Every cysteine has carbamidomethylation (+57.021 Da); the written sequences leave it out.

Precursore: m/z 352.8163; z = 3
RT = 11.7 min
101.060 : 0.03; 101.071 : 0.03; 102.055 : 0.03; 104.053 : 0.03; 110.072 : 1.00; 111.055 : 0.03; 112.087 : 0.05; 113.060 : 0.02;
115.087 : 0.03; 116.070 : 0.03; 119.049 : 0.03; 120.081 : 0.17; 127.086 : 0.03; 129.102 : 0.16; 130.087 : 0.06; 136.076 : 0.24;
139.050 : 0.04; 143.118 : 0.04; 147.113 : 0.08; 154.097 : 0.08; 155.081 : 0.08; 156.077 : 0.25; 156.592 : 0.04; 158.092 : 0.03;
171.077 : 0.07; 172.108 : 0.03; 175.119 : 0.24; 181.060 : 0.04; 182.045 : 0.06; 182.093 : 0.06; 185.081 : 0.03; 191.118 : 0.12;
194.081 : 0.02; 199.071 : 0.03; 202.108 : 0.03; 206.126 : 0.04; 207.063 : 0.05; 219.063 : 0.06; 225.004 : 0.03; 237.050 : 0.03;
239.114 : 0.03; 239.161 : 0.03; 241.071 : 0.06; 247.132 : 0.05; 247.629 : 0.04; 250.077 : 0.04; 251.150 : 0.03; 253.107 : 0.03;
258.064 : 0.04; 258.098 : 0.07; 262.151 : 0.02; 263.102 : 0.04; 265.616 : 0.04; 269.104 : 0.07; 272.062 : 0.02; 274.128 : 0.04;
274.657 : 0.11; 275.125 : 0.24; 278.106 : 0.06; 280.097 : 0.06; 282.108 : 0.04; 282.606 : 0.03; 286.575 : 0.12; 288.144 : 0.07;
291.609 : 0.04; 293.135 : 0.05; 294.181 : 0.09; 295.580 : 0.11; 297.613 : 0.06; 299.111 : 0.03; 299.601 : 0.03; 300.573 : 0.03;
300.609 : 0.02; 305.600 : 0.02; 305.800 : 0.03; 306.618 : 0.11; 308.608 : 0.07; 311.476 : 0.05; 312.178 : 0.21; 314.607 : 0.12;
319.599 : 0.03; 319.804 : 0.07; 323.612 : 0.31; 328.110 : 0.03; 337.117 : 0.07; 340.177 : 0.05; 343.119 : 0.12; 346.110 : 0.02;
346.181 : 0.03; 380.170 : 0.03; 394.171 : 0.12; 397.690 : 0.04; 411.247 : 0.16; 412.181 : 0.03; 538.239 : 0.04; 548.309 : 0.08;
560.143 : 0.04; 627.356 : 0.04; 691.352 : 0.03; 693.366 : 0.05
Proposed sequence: DM[Oxidation]DMHVHR
Certainty: 98%
Could also be: none
Modified residues: oxidation on M2; Formula: C41H65N15O14S2; Backbone bonds with an ion: 6 of 7; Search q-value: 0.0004; Order not shown by the fragments: D1-M2
Identified fragments: 104.05 is immonium M, 110.07 is immonium H, 112.09 is immonium R-NH3, 156.59 is y2++, 158.09 is y1-NH3, 175.12 is y1, 199.07 is b2-CH4SO, 206.13 is y3++, 274.66 is y4++, 312.18 is y2, 340.18 is y5++, 397.69 is y6++, 411.25 is y3, 548.31 is y4

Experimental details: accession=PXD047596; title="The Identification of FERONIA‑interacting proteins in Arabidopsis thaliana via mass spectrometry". Taxon: Arabidopsis thaliana. The study aims to identify proteins that interact with the receptor-like kinase FERONIA in Arabidopsis thaliana. Proteins were immunoprecipitated from FER-GFP transgenic plants and compared with a GFP control pull-down by mass spectrometry. Digestion was done with trypsin. Fragment spectra were generated by HCD and measured on Q Exactive HF-X.